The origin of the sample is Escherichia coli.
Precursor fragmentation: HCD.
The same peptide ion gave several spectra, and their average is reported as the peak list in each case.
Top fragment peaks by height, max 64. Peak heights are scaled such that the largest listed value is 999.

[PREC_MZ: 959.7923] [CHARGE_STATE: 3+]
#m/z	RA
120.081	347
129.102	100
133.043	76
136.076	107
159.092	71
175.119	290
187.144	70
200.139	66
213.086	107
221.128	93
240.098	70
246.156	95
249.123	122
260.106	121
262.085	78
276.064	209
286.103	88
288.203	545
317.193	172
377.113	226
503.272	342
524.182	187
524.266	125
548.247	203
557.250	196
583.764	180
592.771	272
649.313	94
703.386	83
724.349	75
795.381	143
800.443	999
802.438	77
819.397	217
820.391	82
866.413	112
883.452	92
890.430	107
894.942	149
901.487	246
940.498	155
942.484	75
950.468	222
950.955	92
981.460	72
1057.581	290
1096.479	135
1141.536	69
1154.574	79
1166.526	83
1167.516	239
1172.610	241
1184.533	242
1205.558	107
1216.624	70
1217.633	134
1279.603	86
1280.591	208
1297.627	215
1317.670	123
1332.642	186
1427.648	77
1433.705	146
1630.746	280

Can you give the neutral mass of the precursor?
2876.355 Da, the result of (m/z minus 1.00728) times 3.

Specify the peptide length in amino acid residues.
Length: 26 residues.

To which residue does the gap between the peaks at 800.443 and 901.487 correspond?
Gap 101.044: threonine (T), residue mass 101.048.

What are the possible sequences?
QQISHFAADDAIFTC(cam)DVGTPTVWAAR
Posterior probability: 0.99

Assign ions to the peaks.
120.081,immonium F
133.043,immonium C(cam)
159.092,immonium W
175.119,y1
221.128,int FT-CO
240.098,b2-NH3
246.156,y2
249.123,int FT
262.085,int TC(cam)
276.064,int C(cam)D
317.193,y3
377.113,int TC(cam)D
503.272,y4
524.182,int FTC(cam)D
548.247,b10-H2O++
557.250,b10++
583.764,b11-H2O++
592.771,b11++
649.313,b12++
703.386,y6
724.349,b6-NH3
795.381,b7-NH3
800.443,y7
866.413,b8-NH3
883.452,b8
901.487,y8
940.498,y9-H2O
981.460,b9-NH3
1057.581,y10
1096.479,b10-NH3
1166.526,b11-H2O
1167.516,b11-NH3
1172.610,y11
1184.533,b11
1279.603,b12-H2O
1280.591,b12-NH3
1297.627,b12
1332.642,y12
1427.648,b13-NH3
1433.705,y13

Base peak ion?
Ion: y7. m/z: 800.443. Corresponds to the last 7 residues (PTVWAAR), charge 1+.

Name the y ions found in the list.
y1, y2, y3, y4, y6, y7, y8, y10, y11, y12 and y13.

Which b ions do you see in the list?
b8, b10, b11 and b12.

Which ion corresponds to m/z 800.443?
The ion at m/z 800.443 is y7, corresponding to the last 7 residues (PTVWAAR), charge 1+.